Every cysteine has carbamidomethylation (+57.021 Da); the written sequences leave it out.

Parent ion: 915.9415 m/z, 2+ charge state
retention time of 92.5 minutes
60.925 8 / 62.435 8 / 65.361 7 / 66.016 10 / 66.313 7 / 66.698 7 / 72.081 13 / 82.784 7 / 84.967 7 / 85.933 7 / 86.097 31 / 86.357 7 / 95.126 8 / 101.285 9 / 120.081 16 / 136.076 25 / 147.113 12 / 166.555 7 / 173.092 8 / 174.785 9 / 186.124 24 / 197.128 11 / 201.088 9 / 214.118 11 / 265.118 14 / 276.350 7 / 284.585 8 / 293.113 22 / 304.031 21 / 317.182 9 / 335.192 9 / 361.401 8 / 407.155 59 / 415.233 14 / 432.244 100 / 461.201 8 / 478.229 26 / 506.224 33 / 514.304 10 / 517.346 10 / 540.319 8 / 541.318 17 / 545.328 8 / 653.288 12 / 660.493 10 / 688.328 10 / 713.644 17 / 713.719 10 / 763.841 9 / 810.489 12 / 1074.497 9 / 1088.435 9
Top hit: YENVFSLGDSSSLPTSK
Estimated confidence: near certain, 99%
Precursor error: +0.1 ppm
Intensity explained: 56%
Cleavages seen: 8 of 16
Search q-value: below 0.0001
From protein: Sulfide:quinone oxidoreductase, mitochondrial (CNAG_01981, J9W230)
Residues: 332-348
Organism: Cryptococcus neoformans
Observed mass: 1829.868 Da
Residues the ladder does not order: Y1-E2, S6-S12, T15-S16
Peaks accounted for:
- 432.244: y4
- 407.155: b3
- 506.224: b4
- 86.097: imm. L/I
- 478.229: a4
- 136.076: imm. Y
- 186.124: NV-CO internal
- 293.113: b2
- 120.081: imm. F
- 265.118: a2
- 72.081: imm. V
- 653.288: b5
- 147.113: y1
- 214.118: NV internal
- 335.192: y3
- 317.182: y3-H2O
- 545.328: y5

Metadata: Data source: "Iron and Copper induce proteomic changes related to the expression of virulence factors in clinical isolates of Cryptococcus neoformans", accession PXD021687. Source organism: Cryptococcus neoformans VNI. The digest was prepared with trypsin. MS used: Q Exactive HF.